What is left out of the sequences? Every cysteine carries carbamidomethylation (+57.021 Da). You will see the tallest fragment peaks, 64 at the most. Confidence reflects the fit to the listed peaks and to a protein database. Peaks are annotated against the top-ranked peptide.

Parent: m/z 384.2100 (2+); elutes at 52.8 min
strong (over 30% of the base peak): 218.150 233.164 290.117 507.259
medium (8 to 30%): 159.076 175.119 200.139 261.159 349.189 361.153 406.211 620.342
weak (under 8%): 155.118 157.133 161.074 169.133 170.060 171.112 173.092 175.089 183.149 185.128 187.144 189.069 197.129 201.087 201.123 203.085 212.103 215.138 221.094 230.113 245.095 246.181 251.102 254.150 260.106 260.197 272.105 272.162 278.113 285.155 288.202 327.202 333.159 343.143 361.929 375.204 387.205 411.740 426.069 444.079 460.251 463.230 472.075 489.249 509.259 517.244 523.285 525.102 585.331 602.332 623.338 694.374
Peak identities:
218.150	y2
349.189	y3
406.211	y4
507.259	y5
620.342	y6
261.159	b2
200.139	y2-H2O
201.123	y2-NH3
489.249	y5-H2O
602.332	y6-H2O
233.164	a2
375.204	precursor-H2O²⁺
159.076	int TG
161.074	int GM-CO
175.089	int MA-CO
187.144	int IT-CO
189.069	int GM
197.129	int IT-H2O
203.085	int MA
215.138	int IT
254.150	int ITG-H2O
260.106	int GMA
272.105	int TGM-H2O
272.162	int ITG
290.117	int TGM
361.153	int TGMA
Proposed sequence: FITGMAK
Confidence: confident
Theoretical neutral mass: 766.4047 Da | Precursor error: +0.9 ppm | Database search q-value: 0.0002 | Protein match: Ser/Thr protein phosphatase family protein (SPO2953, Q5LP95) | Position in protein: 221-227 | Stretches of unproven order: A6-K7

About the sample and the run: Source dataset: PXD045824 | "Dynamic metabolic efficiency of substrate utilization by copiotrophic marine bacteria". Species listed for the study: Alteromonas macleodii and Ruegeria pomeroyi DSS-3. Sample details: strain: DSS-3; material: cells; medium: acetate. Enzymatic digestion was performed using trypsin. Instrument | Orbitrap Fusion.